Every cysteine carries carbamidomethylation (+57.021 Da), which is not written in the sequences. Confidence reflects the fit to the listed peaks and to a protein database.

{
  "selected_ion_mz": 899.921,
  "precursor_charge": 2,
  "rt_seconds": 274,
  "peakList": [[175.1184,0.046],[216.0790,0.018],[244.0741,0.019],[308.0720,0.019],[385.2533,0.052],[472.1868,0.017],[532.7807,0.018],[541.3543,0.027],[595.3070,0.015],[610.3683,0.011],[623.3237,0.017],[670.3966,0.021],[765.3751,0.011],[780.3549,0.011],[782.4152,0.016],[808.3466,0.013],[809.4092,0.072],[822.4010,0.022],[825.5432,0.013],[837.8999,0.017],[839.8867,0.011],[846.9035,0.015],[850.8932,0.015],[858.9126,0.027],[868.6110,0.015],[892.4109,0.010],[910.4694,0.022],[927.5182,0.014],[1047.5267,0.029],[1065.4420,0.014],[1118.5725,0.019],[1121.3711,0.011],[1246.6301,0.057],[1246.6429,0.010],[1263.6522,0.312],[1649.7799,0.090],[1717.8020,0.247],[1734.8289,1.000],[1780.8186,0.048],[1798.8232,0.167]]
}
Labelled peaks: y1 175.1184, b2-CH4SO 244.0741, b2 308.0720, y3 385.2533, b4-CH4SO 472.1868, y8++ 532.7807, y4 541.3543, y10-H2O++ 623.3237, y5 670.3966, y6-NH3 782.4152, y7-NH3 910.4694, y8-NH3 1047.5267, b9-CH4SO 1065.4420, y9-NH3 1118.5725, y10-NH3 1246.6301, y10 1263.6522, p 1798.8232
Ranked matches:
- CM(ox)IDQAHQEERPIR, probability 0.99
Modified residues: oxidation on M2; Monoisotopic mass: 1797.8250 Da; Backbone bonds with an ion: 7 of 13; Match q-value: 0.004; Order taken from the database: C1-M2, I3-D4, Q5-A6, H7-E9, P12-I13

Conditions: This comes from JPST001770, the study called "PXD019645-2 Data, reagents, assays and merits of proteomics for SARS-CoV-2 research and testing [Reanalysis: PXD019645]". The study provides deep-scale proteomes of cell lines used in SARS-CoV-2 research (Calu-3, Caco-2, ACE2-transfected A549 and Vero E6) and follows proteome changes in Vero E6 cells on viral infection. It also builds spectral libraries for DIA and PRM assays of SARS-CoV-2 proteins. The digesting enzyme was trypsin. Acquired on Orbitrap Fusion Lumos.